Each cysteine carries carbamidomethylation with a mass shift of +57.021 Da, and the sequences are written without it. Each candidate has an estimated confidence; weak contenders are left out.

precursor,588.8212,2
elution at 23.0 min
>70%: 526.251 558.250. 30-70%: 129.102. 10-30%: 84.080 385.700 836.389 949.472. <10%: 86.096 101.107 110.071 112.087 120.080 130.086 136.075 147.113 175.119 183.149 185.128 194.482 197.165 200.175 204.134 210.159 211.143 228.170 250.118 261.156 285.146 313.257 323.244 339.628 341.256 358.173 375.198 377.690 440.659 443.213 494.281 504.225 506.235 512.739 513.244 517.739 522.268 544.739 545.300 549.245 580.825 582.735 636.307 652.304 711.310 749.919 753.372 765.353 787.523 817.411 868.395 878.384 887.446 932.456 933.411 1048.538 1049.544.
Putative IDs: {"KVIAENFNGGK": 0.99}
Formula: C52H85N15O16 | Error: -1.7 ppm | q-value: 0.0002 | Source protein: Outer membrane lipoprotein Omp28 (PI172_0079, A0AAD1F679) | Location: 78-88 | Order taken from the database: none
Peak annotations:
ion	m/z
y1	147.113
y2	204.134
y3	261.156
y4	375.198
y5	522.268
y6	636.307
y7	765.353
y8	836.389
y9	949.472
y10	1048.538
b2	228.170
b3	341.256
y1-H2O	129.102
y1-NH3	130.086
y4-NH3	358.173
y9-NH3	932.456
b2-H2O	210.159
b2-NH3	211.143
b3-H2O	323.244
a1	101.107
a2	200.175
a3	313.257
imm K-NH3	84.080
imm L/I	86.096
imm F	120.080

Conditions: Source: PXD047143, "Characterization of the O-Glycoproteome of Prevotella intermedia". The sample was sourced from Prevotella intermedia ATCC 25611 = DSM 20706. Conditions of this sample: strain: ATCC 25611. The protein sample was treated with trypsin for digestion. Instrument of acquisition: Orbitrap Fusion Lumos.